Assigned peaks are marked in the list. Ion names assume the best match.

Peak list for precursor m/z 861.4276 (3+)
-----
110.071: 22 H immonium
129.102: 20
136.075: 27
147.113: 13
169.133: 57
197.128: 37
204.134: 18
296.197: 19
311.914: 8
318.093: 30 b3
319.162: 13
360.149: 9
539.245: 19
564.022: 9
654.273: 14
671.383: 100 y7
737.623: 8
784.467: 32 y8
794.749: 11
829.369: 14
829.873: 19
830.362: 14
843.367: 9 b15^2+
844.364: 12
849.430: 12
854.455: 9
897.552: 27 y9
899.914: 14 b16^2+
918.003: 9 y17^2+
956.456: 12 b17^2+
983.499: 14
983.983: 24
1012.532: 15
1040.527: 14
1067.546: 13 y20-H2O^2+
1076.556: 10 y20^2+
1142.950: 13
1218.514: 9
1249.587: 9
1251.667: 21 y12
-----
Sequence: SDDLEGMKENVIC[Carbamidomethyl]GHLIPAGTGLR
Match probability: 90%
Modified residues: carbamidomethylation on C13
Formula: C108H180N32O37S2
Theoretical neutral mass: 2581.2629 Da
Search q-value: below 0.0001
Source protein: DNA-directed RNA polymerase subunit beta' (rpoC, A0A2G9IHY2)
Organism: Prevotella intermedia

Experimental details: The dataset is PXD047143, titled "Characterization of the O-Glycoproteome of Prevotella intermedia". Source species: Prevotella intermedia ATCC 25611 = DSM 20706. Prevotella intermedia was fractionated into membrane, soluble, detergent-extracted inner membrane and outer membrane vesicle samples to characterise its O-glycoproteome. Some membrane and vesicle samples were partially deglycosylated with trifluoromethanesulfonic acid. Proteins were separated by SDS-PAGE into 12 gel segments, digested and analysed by LC-MS/MS. Protease used: trypsin. Recorded on Orbitrap Fusion Lumos.